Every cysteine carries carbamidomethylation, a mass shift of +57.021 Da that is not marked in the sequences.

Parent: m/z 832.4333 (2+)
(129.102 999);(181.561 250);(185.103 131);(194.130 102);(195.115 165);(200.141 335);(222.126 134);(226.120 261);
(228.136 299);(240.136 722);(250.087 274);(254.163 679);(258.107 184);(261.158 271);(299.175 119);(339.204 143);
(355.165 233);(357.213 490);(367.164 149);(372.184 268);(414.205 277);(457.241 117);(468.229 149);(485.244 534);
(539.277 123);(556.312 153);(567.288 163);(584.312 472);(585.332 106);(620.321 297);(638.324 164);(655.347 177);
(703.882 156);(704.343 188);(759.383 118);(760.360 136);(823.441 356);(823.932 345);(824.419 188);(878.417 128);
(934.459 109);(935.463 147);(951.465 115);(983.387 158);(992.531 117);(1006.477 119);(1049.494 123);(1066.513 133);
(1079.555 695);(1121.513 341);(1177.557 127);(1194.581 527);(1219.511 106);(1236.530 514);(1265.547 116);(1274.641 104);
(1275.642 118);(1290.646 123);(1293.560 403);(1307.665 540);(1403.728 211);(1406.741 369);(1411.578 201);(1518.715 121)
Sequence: EKVLDSGFREIENK
Posterior probability: 99%
Modified residues: none; Elemental formula: C72H118N20O25; Calculated monoisotopic mass: 1662.8577 Da; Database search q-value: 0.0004; Protein: Polymeric immunoglobulin receptor (PIGR, P01833); Residues: 584-597; Precursor neutral mass: 1662.852 Da
Annotated peaks: 261.158 (y2 +NK); 992.531 (y8); 1079.555 (y9 +S); 1194.581 (y10 +D); 1307.665 (y11 +L); 1406.741 (y12 +V); 703.882 (y12^2); 357.213 (b3 +EKV); 585.332 (b5 +LD); 1403.728 (b12); 759.383 (b13^2 +N); 129.102 (y1-H2O); 372.184 (y3-H2O); 1177.557 (y10-NH3); 1290.646 (y11-NH3); 240.136 (b2-H2O); 339.204 (b3-H2O); 823.441 (precursor-H2O^2); 823.932 (precursor-NH3^2)

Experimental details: Species of origin: Homo sapiens. Endogenous (native) tear fluid peptides were profiled to characterise circulating O-glycopeptides and how O-glycan proximity affects proteolytic cleavage. Tear fluid from two individual donors and one pooled sample was analysed label-free without enzymatic digestion. The sample: material: tear fluid; extract: endogenous peptides (10 kDa filtrate). The samples were not digested with a protease. Acquisition details: instrument Orbitrap Eclipse, fragmentation HCD.